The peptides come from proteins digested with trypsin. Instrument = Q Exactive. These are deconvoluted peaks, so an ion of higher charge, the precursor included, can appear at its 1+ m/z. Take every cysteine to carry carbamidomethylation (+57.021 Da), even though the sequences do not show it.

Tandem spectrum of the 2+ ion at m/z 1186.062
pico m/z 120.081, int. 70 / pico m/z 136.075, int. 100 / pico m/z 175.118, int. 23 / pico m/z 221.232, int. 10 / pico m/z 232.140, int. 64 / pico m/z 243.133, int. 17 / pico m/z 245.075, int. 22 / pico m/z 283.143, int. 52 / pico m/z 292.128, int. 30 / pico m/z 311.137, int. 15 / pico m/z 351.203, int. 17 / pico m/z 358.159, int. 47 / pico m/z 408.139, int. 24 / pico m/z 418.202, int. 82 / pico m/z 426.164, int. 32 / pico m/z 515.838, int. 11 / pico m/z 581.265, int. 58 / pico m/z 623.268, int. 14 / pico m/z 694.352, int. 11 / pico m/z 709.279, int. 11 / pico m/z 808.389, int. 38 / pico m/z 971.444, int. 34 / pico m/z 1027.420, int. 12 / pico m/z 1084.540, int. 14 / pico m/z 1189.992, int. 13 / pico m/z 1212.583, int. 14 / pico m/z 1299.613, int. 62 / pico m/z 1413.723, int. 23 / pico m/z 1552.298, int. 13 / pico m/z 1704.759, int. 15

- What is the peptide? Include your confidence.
  FYDELYQLSQLYNLYGEGR 0.99

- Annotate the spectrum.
  120.081 → imm F
136.075 → imm Y
175.118 → y1
232.140 → y2
243.133 → int EL
245.075 → int DE
283.143 → a2
292.128 → int YQ
311.137 → b2
358.159 → int DEL
408.139 → int YDE
418.202 → y4
426.164 → b3
581.265 → y5
694.352 → y6
808.389 → y7
971.444 → y8
1084.540 → y9
1212.583 → y10
1299.613 → y11

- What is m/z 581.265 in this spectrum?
  mz=581.265; ion=y5; description=the last 5 residues (YGEGR), charge 1+

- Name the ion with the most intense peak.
  That's imm Y at m/z 136.075, in other words the immonium ion of tyrosine.

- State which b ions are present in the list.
  b2 and b3.